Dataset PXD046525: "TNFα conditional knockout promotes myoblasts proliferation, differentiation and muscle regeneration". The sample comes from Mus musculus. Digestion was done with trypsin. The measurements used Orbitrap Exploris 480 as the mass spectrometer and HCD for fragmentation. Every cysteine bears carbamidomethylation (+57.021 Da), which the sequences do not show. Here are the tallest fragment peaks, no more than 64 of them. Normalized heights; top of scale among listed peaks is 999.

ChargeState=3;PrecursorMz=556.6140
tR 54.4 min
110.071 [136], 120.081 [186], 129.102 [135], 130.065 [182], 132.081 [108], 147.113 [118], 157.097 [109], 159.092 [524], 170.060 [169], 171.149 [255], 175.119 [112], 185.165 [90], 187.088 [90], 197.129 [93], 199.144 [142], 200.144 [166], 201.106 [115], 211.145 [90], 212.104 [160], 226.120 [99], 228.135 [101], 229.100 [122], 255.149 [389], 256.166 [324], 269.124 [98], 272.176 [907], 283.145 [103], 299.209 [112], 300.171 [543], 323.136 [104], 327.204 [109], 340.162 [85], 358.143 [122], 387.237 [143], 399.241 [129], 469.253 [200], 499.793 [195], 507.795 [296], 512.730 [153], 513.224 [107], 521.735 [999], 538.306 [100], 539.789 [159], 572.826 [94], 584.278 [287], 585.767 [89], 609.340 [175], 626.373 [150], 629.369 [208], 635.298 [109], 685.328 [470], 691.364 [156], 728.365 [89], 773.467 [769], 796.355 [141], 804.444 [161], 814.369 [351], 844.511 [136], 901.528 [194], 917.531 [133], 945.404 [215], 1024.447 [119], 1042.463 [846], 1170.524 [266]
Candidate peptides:
1) WLVVGAPMETN(deam)GHQK	almost certain, 99%
PTMs: deamidation on N11; Formula: C74H114N20O22S; Theoretical neutral mass: 1666.8137 Da; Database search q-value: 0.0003; Protein match: Integrin alpha-11 (Itga11, P61622); Organism: Mus musculus; Observed mass: 1666.820 Da
Explained peaks: y1 (147.113), y4 (469.253), y5 (584.278), y6 (685.328), y7 (814.369), y8 (945.404), y9 (1042.463), y9++ (521.735), y11 (1170.524), y11++ (585.767), y12++ (635.298), b2 (300.171), b3 (399.241), b6 (626.373), y1-H2O (129.102), y7-H2O (796.355), y9-H2O (1024.447), y9-H2O++ (512.730), y9-NH3++ (513.224), a2 (272.176), int VG (157.097), int VV-CO (171.149), int VV (199.144), int PM-CO (201.106), int GAP (226.120), int VGA (228.135), int PM (229.100), int VVG (256.166), int VVGA (327.204), int PME (358.143), immonium H (110.071), immonium W (159.092)